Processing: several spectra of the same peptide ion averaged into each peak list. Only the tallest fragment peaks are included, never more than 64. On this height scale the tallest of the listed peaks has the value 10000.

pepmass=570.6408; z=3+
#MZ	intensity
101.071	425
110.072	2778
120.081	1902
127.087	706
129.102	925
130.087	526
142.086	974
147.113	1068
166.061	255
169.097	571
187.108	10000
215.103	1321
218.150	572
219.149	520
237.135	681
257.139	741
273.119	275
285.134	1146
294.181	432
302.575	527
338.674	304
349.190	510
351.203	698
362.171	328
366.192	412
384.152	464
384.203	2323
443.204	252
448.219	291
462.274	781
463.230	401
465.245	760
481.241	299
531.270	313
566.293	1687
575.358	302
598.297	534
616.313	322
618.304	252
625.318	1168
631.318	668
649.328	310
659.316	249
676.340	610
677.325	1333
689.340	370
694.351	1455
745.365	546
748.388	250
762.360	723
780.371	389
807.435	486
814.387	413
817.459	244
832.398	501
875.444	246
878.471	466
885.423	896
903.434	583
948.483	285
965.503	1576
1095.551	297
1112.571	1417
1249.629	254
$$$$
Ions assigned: 101.071 -> Imm-Q | 110.072 -> Imm-H | 129.102 -> y1-H2O | 130.087 -> y1-NH3 | 147.113 -> y1 | 218.150 -> y2 | 349.190 -> y3 | 462.274 -> y4 | 463.230 -> b4-H2O | 481.241 -> b4 | 575.358 -> y5 | 616.313 -> b11-NH3++ | 631.318 -> b6-H2O | 649.328 -> b6 | 762.360 -> b7-H2O | 780.371 -> b7 | 817.459 -> y7 | 875.444 -> b8-H2O
Assignment: ETLHPAMINQILMAK
ID confidence: 99%
Modifications: none | Formula: C75H128N20O21S2 | Cleavages seen: 9 of 14

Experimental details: This one is from Escherichia coli. Spectra were acquired by HCD fragmentation.